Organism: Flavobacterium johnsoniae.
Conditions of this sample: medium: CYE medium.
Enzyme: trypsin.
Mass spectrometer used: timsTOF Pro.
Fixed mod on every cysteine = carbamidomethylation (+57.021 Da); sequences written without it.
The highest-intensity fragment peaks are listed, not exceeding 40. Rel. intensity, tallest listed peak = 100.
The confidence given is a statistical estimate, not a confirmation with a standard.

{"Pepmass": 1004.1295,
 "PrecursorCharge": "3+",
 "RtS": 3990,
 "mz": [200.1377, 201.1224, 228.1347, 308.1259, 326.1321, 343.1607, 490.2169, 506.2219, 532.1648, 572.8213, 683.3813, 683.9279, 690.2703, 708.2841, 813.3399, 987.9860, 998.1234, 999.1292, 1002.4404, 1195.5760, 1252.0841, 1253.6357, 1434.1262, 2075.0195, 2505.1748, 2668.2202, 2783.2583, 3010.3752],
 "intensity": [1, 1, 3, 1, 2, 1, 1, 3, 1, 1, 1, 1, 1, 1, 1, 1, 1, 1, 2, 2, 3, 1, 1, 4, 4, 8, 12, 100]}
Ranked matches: {"NIDYDSNDVNSFDFGYKVNESQLQAK": 0.90}
Modified residues: none; Formula: C131H192N34O48; Explained intensity: 88%; Bonds covered: 7 of 25; Source protein: TonB-dependent receptor, plug (Fjoh_1438, A5FJZ8); Position in protein: 501-526; Species: Flavobacterium johnsoniae; Order taken from the database: N1-I2, N7-V9, N10-Y16, K17-K26
Assigned peaks:
y10(2+) 572.8213
y17(2+) 987.9860
y21(2+) 1195.5760
y22 2505.1748
y23 2668.2202
y24 2783.2583
b2 228.1347
b3 343.1607
b4 506.2219
b6 708.2841
y2-NH3 201.1224
b3-NH3 326.1321
b6-H2O 690.2703
a2 200.1377
prec-H2O(3+) 998.1234
prec 3010.3752